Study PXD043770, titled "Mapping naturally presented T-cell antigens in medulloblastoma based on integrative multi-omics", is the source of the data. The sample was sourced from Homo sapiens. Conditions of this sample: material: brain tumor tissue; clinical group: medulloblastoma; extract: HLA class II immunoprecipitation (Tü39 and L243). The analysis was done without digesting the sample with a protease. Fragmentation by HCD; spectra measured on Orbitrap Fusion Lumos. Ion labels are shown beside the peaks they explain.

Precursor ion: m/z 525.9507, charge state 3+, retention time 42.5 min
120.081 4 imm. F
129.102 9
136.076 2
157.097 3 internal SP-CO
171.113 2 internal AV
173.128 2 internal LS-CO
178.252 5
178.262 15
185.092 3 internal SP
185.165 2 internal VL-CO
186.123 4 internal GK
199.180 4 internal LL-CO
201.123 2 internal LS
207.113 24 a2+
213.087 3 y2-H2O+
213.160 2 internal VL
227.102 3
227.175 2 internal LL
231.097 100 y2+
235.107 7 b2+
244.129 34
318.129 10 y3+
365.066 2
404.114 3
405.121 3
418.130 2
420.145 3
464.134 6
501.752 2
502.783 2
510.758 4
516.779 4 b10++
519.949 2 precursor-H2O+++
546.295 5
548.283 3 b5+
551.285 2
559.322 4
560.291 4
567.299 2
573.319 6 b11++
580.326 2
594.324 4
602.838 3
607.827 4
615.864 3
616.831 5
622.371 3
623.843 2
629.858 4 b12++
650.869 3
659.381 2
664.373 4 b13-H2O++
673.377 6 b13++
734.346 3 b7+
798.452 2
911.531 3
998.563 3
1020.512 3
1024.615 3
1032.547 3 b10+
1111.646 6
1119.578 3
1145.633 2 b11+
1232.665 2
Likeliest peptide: SFGKQGEKAVLLSPD (99%)
Theoretical neutral mass: 1574.8304 Da; Error: -0.1 ppm; Share of listed intensity explained: 55%; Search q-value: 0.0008; Protein match: MAM domain-containing protein 2 (MAMDC2, Q7Z304); Protein's organism: Homo sapiens; Order taken from the database: S1-F2, G3-Q5, G6-E7, K8-V10, P14-D15